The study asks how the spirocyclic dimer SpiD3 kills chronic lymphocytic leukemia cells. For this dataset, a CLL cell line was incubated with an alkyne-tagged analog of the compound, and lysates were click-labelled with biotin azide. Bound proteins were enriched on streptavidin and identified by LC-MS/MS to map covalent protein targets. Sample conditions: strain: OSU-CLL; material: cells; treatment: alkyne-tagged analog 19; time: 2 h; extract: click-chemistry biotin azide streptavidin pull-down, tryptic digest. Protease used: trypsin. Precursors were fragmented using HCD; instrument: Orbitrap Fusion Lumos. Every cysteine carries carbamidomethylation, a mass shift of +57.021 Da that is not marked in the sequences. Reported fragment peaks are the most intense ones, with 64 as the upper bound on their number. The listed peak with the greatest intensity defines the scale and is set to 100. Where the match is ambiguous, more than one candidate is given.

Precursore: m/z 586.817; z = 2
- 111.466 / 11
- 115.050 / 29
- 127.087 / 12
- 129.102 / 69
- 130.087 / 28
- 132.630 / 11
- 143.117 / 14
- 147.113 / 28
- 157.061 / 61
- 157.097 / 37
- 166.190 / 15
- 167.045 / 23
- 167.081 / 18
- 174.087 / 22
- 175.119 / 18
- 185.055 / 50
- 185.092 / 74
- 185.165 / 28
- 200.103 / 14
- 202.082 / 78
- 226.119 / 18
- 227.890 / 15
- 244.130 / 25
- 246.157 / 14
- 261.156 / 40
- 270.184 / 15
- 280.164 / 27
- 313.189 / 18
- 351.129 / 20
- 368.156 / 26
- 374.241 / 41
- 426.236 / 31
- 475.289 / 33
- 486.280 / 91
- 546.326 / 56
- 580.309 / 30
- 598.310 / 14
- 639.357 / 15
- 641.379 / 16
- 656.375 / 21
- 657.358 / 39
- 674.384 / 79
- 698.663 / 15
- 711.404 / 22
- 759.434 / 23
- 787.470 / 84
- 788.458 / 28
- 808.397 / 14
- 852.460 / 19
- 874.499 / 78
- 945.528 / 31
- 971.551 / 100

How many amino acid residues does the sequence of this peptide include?
Peptide length = 11 residues.

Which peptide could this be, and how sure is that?
SNPSIQATLNK (prob. 0.99)

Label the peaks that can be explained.
129.102: y1-H2O+ | 130.087: y1-NH3+ | 147.113: y1+ | 157.097: PS-CO internal | 167.081: PS-H2O internal | 174.087: a2+ | 185.055: b2-NH3+ | 185.092: PS internal | 200.103: QA internal | 202.082: b2+ | 244.130: y2-NH3+ | 261.156: y2+ | 313.189: IQA internal | 368.156: b4-H2O+ | 374.241: y3+ | 426.236: PSIQ internal | 475.289: y4+ | 486.280: y9++ | 546.326: y5+ | 656.375: y6-H2O+ | 657.358: y6-NH3+ | 674.384: y6+ | 787.470: y7+ | 874.499: y8+ | 971.551: y9+